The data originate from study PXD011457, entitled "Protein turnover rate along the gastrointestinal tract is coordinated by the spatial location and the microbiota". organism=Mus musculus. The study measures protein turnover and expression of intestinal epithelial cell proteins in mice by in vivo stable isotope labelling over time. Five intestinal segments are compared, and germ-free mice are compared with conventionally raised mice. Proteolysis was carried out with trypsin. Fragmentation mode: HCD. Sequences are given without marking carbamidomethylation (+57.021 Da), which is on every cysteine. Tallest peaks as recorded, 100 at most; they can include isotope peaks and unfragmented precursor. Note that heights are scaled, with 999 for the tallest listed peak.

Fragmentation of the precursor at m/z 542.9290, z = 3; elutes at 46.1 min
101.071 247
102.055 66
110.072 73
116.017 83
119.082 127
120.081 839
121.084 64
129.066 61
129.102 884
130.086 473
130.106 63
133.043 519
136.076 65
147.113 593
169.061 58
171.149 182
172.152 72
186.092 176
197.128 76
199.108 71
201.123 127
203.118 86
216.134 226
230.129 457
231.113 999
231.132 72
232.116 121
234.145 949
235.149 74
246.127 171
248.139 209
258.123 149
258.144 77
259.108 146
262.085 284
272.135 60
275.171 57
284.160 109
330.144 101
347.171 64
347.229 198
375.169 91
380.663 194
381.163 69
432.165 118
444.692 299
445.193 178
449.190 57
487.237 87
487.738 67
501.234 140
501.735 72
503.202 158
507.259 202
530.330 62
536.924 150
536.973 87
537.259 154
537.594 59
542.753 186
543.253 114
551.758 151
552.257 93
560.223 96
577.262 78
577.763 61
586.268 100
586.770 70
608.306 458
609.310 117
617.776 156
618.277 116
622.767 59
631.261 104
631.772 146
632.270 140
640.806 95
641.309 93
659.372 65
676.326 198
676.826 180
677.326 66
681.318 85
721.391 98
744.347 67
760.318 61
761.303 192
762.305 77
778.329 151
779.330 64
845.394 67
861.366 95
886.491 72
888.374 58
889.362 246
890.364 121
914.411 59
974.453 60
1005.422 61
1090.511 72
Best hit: QFACRDQITCISK
Confidence: very high
Modifications: only the fixed ones | Chemical formula: C67H111N21O22S2 | Calculated mass: 1625.7654 Da | Precursor error: -0.1 ppm | Matched intensity: 67% | Cleavages seen: 9 of 12 | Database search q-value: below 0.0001 | Protein: Prolow-density lipoprotein receptor-related protein 1 (Lrp1, Q91ZX7) | Species: Mus musculus | Neutral mass: 1625.765 Da
Assigned peaks: 101.071 (a1), 120.081 (immonium F), 121.084 (immonium F M+1), 129.102 (y1-18), 130.086 (y1-17), 130.106 (y1-18 M+1), 133.043 (immonium C(cam)), 147.113 (y1), 201.123 (int(IS)), 216.134 (y2-18), 234.145 (y2), 235.149 (y2 M+1), 248.139 (a2), 258.123 (b2-18), 259.108 (b2-17), 262.085 (int(TC)), 272.135 (int(RD)), 330.144 (b3-17), 347.171 (b3), 347.229 (y3), 375.169 (int(ITC)), 380.663 (b6-18^2+), 381.163 (b6-18^2+ M+1), 432.165 (int(CRD)), 444.692 (b7-18^2+), 445.193 (b7-18^2+ M+1), 501.234 (b8-18^2+), 501.735 (b8-18^2+ M+1), 503.202 (int(ACRD)), 507.259 (y4), 536.924 (prec-18^3+), 537.259 (prec-18^3+ M+1), 537.594 (prec-18^3+ M+2), 551.758 (b9-18^2+), 552.257 (b9-18^2+ M+1), 560.223 (int(CRDQ)), 608.306 (y5), 609.310 (y5 M+1), 631.772 (b10-18^2+), 632.270 (b10-18^2+ M+1), 640.806 (y10^2+), 641.309 (y10^2+ M+1), 676.326 (y11^2+), 676.826 (y11^2+ M+1), 677.326 (y11^2+ M+2), 721.391 (y6), 760.318 (b6-18), 761.303 (b6-17), 762.305 (b6-17 M+1), 778.329 (b6), 779.330 (b6 M+1), 888.374 (b7-18), 889.362 (b7-17), 890.364 (b7-17 M+1)